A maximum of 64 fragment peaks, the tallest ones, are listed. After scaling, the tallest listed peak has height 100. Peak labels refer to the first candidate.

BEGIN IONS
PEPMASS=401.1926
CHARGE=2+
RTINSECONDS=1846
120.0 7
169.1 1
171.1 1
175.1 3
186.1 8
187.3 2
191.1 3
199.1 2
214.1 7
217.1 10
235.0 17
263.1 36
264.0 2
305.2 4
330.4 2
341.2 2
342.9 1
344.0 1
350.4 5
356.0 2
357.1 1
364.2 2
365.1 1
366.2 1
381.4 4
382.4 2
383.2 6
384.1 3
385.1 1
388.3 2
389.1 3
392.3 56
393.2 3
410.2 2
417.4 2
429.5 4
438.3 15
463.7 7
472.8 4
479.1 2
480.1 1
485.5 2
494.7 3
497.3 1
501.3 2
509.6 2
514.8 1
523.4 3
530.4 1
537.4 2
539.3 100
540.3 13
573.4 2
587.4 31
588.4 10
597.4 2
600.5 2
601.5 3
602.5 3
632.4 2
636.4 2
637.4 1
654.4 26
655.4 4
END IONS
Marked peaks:
305.2: y3 +GTK
539.3: y5 +FS
654.4: y6 +D
263.1: b2 +FD
655.4: b6
235.0: a2
540.3: y5 M+1
Peptide: FDFSGTK - confident
Modified residues: none
Elemental formula: C37H52N8O12
Calculated monoisotopic mass: 800.3705 Da
Precursor error: +0.2 ppm
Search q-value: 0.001
Precursor neutral mass: 800.371 Da
Order not fixed by the main ion series: F3-S4, G5-T6

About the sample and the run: Proteins were proteolysed with trypsin. Acquisition: CID on LTQ Orbitrap Velos. Fragment tolerance: 0.5 m/z.